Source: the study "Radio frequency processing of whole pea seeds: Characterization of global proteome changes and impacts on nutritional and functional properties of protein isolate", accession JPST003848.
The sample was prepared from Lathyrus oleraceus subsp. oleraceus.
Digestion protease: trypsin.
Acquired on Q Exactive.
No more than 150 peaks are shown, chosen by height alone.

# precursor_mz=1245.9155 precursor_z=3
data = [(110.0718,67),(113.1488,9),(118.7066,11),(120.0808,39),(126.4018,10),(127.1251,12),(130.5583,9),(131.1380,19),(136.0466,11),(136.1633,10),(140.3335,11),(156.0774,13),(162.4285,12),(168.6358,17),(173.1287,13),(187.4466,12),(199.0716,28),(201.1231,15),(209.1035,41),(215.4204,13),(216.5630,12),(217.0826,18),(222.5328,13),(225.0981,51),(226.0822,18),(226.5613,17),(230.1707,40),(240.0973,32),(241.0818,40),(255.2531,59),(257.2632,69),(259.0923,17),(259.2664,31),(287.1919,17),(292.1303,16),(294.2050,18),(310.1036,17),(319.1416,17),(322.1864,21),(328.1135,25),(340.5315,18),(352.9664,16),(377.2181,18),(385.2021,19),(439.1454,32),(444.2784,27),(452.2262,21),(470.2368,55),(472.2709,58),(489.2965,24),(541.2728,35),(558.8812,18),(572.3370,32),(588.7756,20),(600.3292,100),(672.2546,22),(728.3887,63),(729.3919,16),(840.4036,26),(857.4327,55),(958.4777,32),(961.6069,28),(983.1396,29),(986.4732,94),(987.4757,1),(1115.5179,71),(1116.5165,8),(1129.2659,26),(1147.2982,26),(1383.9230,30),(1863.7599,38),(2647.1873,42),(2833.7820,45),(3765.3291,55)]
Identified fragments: 600.3292 b4; 986.4732 b7; 1115.5179 b8; 110.0718 H immonium; 728.3887 b5; 472.2709 b3; 470.2368 y4; 857.4327 b6; 230.1707 tag ion; 120.0808 F immonium; 541.2728 y5; 958.4777 a7; 572.3370 a4; 444.2784 a3; 840.4036 b6-NH3; 452.2262 y4-H2O; 322.1864 internal-LAH; 131.1380 reporter ion; 319.1416 internal-GFN; 287.1919 b1; 729.3919 b5 M+1; 292.1303 internal-SGF; 127.1251 reporter ion; 1116.5165 b8 M+1; 987.4757 b7 M+1
Peptide: [TMT6plex]-GGQQQEEESEEQNEGNSVLSGFNVEFLAHSLN
P(correct): 90%
Chemical formula: C154[13C]4H240N43[15N]O61
Calculated mass: 3734.7135 Da
Precursor mass error: +3.0 ppm
Matched intensity: 44%
Bond coverage: 9 of 31
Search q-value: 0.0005
Observed mass: 3734.725 Da
Peptide ends: one end was not made by the enzyme